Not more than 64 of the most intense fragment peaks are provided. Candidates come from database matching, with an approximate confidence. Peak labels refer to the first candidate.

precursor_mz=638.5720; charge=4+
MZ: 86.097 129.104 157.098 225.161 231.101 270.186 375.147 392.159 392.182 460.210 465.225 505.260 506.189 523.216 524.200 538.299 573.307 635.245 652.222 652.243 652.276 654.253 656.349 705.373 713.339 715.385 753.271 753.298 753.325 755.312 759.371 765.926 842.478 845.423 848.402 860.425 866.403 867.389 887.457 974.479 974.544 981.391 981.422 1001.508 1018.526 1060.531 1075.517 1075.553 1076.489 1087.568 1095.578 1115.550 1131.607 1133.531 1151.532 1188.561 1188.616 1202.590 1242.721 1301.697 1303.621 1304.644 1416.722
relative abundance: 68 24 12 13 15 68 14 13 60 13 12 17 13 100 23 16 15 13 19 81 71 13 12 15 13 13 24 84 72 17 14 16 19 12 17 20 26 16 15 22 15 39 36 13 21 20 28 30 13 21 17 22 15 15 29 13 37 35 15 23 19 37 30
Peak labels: 86.097: L/I immonium, 129.104: a(2), 157.098: b(2), 270.186: b(3), 375.147: y(3)-NH3, 506.189: y(4)-NH3, 523.216: y(4), 635.245: y(5)-NH3, 652.243: y(5), 656.349: b(13)-H2O 2+, 753.298: y(6), 842.478: b(8), 866.403: y(7), 981.422: y(8), 1076.489: y(9)-H2O, 1133.531: y(10)-H2O, 1151.532: y(10)
Best hit: GVILTSDRPGVFSAGLDLTEMC(cam)GR, probability 90%
PTMs: carbamidomethylation on C22
Formula: C108H179N31O36S2
Monoisotopic mass: 2550.2570 Da
Error: +0.7 ppm
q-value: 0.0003
Protein: Enoyl-CoA delta isomerase 1, mitochondrial (ECI1, P42126)
Protein's organism: Homo sapiens
Observed mass: 2550.259 Da
Order taken from the database: G1-V2, L4-R8, P9-A14, G15-L16, M21-R24

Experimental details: The origin of the sample is Homo sapiens. Sample details: strain: 585A1 induced pluripotent stem cell line; material: cells. Cleaved with trypsin. The instrument in this experiment was TripleTOF 5600.